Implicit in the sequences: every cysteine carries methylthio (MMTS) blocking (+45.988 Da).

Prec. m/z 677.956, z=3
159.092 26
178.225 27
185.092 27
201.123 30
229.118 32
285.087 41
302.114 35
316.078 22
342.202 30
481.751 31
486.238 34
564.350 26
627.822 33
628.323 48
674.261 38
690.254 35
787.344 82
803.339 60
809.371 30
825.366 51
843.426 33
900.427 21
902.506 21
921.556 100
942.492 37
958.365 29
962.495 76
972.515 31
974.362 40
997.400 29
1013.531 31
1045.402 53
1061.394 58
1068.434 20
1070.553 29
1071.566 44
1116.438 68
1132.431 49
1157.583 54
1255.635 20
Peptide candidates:
1. WDPSGMLLASCSDDM[+15.9949]TLK (0.90)
Formula: C84H134N20O30S4 | Calculated mass: 2030.8458 Da | Intensity explained: 31% | Backbone bonds with an ion: 7 of 17 | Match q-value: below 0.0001 | Precursor neutral mass: 2030.846 Da | Order not shown by the fragments: W1-D2, P3-M6, S12-K18
Ion assignments:
159.092	imm(W)
302.114	b2
486.238	int(PSGML)
674.261	b6
787.344	b7
825.366	y7
900.427	b8
974.362	y8
997.400	y9-CH4SO
1061.394	y9
1068.434	y10-CH4SO
1132.431	y10

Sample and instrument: Organism of origin: Mus musculus. Sample conditions: strain: TSGFP trophoblast stem cell line; material: trophoblast stem cells; genotype: Tbl1x-3xFlag overexpression; treatment: PD0325901; dose: 3 µM; extract: anti-FLAG co-immunoprecipitation of nuclear extract, on-bead digest; method: Orbitrap Fusion Lumos. The digest was prepared with trypsin. Precursors were fragmented using HCD.